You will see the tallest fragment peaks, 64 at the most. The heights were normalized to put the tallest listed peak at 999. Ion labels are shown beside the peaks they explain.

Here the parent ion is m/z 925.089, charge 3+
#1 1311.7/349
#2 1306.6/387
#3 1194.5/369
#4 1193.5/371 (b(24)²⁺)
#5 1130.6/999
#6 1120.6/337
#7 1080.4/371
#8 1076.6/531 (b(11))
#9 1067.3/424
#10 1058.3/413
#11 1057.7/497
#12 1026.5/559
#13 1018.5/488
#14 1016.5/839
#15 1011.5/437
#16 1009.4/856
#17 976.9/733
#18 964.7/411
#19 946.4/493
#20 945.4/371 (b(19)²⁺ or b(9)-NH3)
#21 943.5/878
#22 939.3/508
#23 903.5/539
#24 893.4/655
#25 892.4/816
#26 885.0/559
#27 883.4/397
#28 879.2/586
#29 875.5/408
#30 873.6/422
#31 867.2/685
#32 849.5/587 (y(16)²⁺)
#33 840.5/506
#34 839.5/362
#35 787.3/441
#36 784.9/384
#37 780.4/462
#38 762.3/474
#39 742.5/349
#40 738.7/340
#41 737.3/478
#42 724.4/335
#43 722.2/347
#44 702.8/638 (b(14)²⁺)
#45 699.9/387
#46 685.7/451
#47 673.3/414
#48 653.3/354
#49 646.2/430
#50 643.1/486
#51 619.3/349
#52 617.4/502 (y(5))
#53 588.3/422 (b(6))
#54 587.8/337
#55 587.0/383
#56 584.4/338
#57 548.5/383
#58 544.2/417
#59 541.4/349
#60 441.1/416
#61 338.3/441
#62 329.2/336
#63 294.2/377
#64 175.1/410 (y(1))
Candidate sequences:
1. GDADNDFINGGRGNDTVIGNPGNDNVR [45%]
Precursor neutral mass: 2772.245 Da

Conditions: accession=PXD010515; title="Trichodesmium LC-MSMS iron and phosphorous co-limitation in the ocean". In terms of species, the sample is from Trichodesmium erythraeum IMS101. Experimental condition: strain: IMS101. Digest: trypsin. Recorded on Orbitrap Fusion. Expect fragment mass errors of up to 0.5 m/z.